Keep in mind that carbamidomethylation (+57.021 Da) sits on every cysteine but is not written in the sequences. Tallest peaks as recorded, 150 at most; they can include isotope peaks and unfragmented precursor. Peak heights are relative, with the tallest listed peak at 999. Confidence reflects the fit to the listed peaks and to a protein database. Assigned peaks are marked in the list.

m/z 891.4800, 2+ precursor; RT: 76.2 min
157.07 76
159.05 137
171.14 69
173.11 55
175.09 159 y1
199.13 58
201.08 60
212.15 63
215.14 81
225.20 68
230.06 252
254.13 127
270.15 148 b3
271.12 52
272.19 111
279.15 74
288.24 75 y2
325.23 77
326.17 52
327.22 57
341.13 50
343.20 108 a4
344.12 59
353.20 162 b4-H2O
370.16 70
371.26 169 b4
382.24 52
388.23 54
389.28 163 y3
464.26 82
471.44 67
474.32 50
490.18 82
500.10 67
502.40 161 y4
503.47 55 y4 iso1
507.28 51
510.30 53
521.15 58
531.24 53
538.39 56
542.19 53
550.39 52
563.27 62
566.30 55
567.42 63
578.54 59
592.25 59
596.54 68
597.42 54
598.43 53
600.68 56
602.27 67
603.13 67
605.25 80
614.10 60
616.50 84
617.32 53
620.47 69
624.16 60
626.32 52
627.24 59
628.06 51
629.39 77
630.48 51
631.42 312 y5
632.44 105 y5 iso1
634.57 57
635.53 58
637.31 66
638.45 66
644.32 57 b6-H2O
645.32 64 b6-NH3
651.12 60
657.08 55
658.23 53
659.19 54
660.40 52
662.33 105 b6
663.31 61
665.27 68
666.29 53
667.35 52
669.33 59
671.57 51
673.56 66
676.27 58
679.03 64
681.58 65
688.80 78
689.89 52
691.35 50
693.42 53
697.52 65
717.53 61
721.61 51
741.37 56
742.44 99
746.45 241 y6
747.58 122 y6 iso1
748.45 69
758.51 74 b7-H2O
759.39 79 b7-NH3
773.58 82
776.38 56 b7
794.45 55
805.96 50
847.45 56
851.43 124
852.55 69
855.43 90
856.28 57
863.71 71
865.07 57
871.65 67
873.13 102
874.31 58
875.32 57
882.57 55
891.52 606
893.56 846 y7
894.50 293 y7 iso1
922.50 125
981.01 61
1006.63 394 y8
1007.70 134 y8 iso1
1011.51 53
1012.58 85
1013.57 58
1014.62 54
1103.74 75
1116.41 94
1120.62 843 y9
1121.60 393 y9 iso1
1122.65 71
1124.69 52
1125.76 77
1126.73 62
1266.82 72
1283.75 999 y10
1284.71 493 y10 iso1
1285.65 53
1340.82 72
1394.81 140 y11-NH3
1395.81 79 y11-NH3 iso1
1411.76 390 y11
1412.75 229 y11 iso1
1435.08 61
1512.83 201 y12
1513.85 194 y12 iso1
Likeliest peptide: VGLTQYNIFDELTLR
ID confidence: firm, 99%
Modifications: none | Calculated monoisotopic mass: 1780.9359 Da | Backbone bonds with an ion: 12 of 14 | Protein match: RNA-editing substrate-binding complex 6 protein domain-containing protein (Tb10.6k15.0310, Q389X9) | Measured neutral mass: 1780.945 Da

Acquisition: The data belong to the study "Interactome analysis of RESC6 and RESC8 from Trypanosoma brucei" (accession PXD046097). Origin (species): Trypanosoma brucei. Experimental condition: strain: procyclic form 29-13; material: mitochondrial extract; extract: streptavidin pulldown of biotinylated proteins; genotype: RESC6-TurboID, RESC14 RNAi. enzyme=trypsin. MS/MS on Orbitrap Fusion Lumos, fragmentation by HCD. Fragment m/z values are accurate only to about 0.5.